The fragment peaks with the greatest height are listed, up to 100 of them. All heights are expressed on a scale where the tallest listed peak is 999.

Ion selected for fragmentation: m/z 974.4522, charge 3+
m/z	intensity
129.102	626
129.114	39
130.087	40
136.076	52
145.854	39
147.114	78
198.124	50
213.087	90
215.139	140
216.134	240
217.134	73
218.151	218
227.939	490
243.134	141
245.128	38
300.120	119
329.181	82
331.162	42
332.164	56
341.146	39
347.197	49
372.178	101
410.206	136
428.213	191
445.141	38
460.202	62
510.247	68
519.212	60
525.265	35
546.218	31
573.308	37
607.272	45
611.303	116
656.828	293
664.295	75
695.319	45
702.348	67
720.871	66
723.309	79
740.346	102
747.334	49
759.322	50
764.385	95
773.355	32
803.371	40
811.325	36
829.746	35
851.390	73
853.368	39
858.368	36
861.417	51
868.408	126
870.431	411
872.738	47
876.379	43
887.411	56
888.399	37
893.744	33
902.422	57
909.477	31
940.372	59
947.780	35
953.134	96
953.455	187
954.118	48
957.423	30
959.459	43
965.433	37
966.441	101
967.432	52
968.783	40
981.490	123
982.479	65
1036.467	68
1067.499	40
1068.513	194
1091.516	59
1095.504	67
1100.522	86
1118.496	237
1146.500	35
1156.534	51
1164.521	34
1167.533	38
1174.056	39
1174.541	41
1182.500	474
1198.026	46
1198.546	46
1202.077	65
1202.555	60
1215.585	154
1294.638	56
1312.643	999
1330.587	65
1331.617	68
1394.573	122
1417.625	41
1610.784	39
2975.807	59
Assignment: LEEM[Oxidation]GFKDTDPDSKPFSLQETYEAK - very high, 99%
PTMs: oxidation on M4
Intensity explained: 71%
Bond coverage: 20 of 24
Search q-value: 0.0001
Precursor neutral mass: 2920.335 Da
Residues the ladder does not order: L1-E2, G5-F6, T9-D10, P11-D12
Fragment ions:
y11 1312.643
y1-H2O 129.102
b10 1182.500
y15(2+) 870.431
y11(2+) 656.828
SK internal 216.134
b10-CH4SO 1118.496
y2 218.151
y9 1068.513
PDSK internal 428.213
y10 1215.585
b2 243.134
a2 215.139
y7 868.408
y8 981.490
b12 1394.573
PDS internal 300.120
y5 611.303
y6 740.346
b3 372.178
b8 966.441
y13(2+) 764.385
DP internal 213.087
y3-H2O 329.181
b6 723.309
y1 147.114
PF-CO internal 217.134
b7 851.390
y4 510.247
y23-NH3(2+) 1331.617
PFSLQE internal 702.348
y12(2+) 720.871
y21(2+) 1202.077
b12-CH4SO 1330.587
KDTD internal 460.202
b4 519.212
b19(2+) 1091.516
b8-CH4SO 902.422
y11-H2O 1294.638
PFS internal 332.164
immonium Y 136.076
y15-H2O(2+) 861.417
SK-H2O internal 198.124
y3 347.197
y10-NH3 1198.546
b21-NH3(2+) 1198.026
DSK internal 331.162
precursor-NH3(3+) 968.783
y1-NH3 130.087
PF internal 245.128
PFSLQ internal 573.308
PDSKP internal 525.265
y23(3+) 893.744

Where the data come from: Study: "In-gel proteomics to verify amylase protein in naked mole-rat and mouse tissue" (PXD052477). Organisms in this study: Mus musculus and Heterocephalus glaber. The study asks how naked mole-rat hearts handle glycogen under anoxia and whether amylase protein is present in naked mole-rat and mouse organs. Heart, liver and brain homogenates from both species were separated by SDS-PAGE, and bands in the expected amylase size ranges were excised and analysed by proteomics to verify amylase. Recorded for this sample: extract: in-gel tryptic digest. Digest: trypsin. Acquired on Orbitrap Exploris 480 with HCD.